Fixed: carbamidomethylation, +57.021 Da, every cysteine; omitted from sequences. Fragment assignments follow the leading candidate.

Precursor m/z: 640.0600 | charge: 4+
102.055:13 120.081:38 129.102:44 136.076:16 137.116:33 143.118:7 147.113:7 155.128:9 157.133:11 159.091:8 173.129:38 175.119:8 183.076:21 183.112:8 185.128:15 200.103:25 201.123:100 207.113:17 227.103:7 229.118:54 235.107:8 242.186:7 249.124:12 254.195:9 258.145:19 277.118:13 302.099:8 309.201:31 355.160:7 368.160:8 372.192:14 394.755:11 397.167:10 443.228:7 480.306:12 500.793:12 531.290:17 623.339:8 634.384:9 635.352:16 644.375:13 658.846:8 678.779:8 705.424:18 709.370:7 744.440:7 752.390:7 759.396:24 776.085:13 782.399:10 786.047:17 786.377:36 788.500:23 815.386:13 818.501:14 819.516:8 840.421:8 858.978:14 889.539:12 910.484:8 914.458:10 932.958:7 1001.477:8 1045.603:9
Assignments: 175.119 (y1), 531.290 (y5), 644.375 (y6), 759.396 (y7), 500.793 (y9²⁺), 782.399 (y14²⁺), 932.958 (y16²⁺), 1001.477 (y17²⁺), 786.377 (y20³⁺), 815.386 (y21³⁺), 201.123 (b2), 183.112 (b2-H2O), 173.129 (a2), 102.055 (imm E), 120.081 (imm F), 159.091 (imm W)
Proposed peptides:
- ISPEQ(deam)HWDFTAEDLKDLGEIGR (prob. 65%)
- ISPEQHWDFTAEDLKDLGEIGR via the M+1 peak (prob. 25%)
The extra dalton could be deamidation or an isotope peak.
Taxon: Homo sapiens

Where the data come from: Sample origin: Homo sapiens. The protease here was trypsin. Ion dissociation was performed by HCD.